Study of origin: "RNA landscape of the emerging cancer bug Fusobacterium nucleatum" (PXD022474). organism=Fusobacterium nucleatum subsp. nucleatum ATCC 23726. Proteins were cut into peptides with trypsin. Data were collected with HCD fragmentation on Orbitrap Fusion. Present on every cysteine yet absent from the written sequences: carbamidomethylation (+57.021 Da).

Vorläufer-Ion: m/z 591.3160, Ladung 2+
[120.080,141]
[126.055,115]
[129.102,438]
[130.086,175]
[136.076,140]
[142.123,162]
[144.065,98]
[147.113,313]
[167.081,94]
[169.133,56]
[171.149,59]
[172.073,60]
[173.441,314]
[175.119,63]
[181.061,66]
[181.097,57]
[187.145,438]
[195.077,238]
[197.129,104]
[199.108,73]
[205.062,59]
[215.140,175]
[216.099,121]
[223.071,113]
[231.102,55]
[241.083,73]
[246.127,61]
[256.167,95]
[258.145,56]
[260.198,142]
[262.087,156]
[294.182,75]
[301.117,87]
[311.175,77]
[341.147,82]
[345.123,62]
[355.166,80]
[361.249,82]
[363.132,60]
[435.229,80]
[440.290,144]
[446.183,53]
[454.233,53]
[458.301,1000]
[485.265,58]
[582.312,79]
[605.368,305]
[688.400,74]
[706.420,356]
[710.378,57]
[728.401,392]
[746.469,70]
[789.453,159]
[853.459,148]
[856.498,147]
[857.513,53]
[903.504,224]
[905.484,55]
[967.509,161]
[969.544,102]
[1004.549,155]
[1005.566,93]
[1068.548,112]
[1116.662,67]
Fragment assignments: 147.113 (y1+ +K), 260.198 (y2+ +I), 361.249 (y3+ +T), 458.301 (y4+ +P), 605.368 (y5+ +F), 706.420 (y6+ +T), 853.459 (y7+ +M[+15.9949]), 967.509 (y8+ +N), 1068.548 (y9+ +T), 215.140 (b2+ +IT), 129.102 (y1-H2O+), 130.086 (y1-NH3+), 440.290 (y4-H2O+), 294.182 (y5-H2O++), 688.400 (y6-H2O+), 789.453 (y7-CH4SO+), 903.504 (y8-CH4SO+), 1004.549 (y9-CH4SO+), 197.129 (b2-H2O+), 311.175 (b3-H2O+), 187.145 (a2+), 582.312 (prec-H2O++), 181.097 (internal-PT-H2O), 199.108 (internal-PT), 216.099 (internal-TN), 262.087 (internal-NM[+15.9949]), 120.080 (immonium F)
Proposed sequence: ITNM[+15.9949]TFPTIK, 0.99
Mods: oxidation on M4 | Monoisotopic mass: 1180.6162 Da | Mass error: +1.1 ppm | Matched intensity: 60% | Taxon: Fusobacterium nucleatum | Precursor neutral mass: 1180.617 Da | Order taken from the database: none